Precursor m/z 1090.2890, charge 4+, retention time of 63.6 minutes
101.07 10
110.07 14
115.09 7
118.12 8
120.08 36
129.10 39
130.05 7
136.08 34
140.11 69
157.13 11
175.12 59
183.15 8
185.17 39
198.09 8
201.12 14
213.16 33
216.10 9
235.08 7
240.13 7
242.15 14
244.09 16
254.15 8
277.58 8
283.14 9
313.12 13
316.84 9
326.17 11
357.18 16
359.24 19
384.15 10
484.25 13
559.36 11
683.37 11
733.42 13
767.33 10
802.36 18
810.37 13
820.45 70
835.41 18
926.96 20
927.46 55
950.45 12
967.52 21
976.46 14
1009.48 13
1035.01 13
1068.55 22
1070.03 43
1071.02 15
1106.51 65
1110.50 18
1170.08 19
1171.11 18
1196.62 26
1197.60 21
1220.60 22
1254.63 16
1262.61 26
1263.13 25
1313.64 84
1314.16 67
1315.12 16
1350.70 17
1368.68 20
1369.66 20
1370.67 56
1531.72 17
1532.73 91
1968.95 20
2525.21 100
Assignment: IVTEDC[Carbamidomethyl]FLQIDQSAITGESLAVDK[Propionyl]HYGDQTFSSSTVK[Propionyl]R (0.40)
Observed mass: 4357.127 Da
Ions assigned: 101.07 = Q immonium; 110.07 = H immonium; 120.08 = F immonium; 136.08 = Y immonium; 175.12 = y1; 185.17 = a2; 213.16 = b2; 357.18 = internal QID; 359.24 = y2; 559.36 = y4; 733.42 = y6; 820.45 = y7; 926.96 = y15++; 967.52 = y8; 1068.55 = y9; 1106.51 = b9; 1196.62 = y10; 1262.61 = y22++; 1368.68 = y12; 1369.66 = y24++; 1531.72 = y13

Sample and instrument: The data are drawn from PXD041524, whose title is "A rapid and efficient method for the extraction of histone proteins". Source organism: Saccharomyces cerevisiae. The study develops a filter-aided sample preparation method using acidified ethanol to extract histones from yeast and mammalian cells, aiming to preserve histone integrity and prevent H3 N-terminal clipping. Histone modifications are then profiled by LC-MS/MS, including in fungal clinical isolates available in small amounts. Digest: trypsin. Spectra from Q Exactive HF.